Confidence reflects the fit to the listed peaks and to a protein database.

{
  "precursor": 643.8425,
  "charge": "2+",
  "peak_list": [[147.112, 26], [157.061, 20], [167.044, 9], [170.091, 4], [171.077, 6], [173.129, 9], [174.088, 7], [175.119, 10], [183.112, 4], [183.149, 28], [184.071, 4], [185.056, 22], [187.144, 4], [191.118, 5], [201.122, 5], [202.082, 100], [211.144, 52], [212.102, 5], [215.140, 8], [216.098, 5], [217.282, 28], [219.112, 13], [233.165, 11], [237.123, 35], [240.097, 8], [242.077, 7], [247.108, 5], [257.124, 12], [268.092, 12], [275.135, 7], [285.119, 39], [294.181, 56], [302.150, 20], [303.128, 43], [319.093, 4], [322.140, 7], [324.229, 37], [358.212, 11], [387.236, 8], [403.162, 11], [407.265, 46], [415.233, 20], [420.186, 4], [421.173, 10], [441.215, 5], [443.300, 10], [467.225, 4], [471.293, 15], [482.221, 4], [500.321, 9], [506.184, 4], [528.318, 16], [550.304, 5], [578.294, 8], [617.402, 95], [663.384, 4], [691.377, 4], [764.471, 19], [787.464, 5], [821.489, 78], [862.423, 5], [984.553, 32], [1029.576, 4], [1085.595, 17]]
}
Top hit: SNTYGFPIIFK
Estimated probability: 99%
Next best: -
Mods: none | Monoisotopic mass: 1285.6707 Da | Precursor error: -0.2 ppm | Share of listed intensity explained: 70% | Cleavages seen: 8 of 10 | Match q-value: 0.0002 | From protein: Pyruvate carboxylase, mitochondrial (PC, P11498) | Organism: Homo sapiens | Order taken from the database: S1-N2, P7-I8
Fragment annotation: 147.11 y1 | 174.09 a2 | 183.15 PI-CO internal | 184.07 b2-H2O | 185.06 b2-NH3 | 202.08 b2 | 211.14 PI internal | 216.10 NT internal | 275.14 a3 | 285.12 b3-H2O | 294.18 y2 | 302.15 GFP internal | 303.13 b3 | 322.14 TYG internal | 324.23 PII internal | 358.21 FPI internal | 407.27 y3 | 415.23 GFPI internal | 471.29 FPII internal | 506.18 b5-NH3 | 617.40 y5 | 764.47 y6 | 821.49 y7 | 984.55 y8 | 1085.60 y9

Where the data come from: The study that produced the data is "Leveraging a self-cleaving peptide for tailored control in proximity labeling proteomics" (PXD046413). Sample source (organism): Homo sapiens. Cleaved with trypsin. Instrument for these spectra: Q Exactive HF. Multiply charged fragments may be listed at their singly charged m/z, since the data were charge-deconvoluted.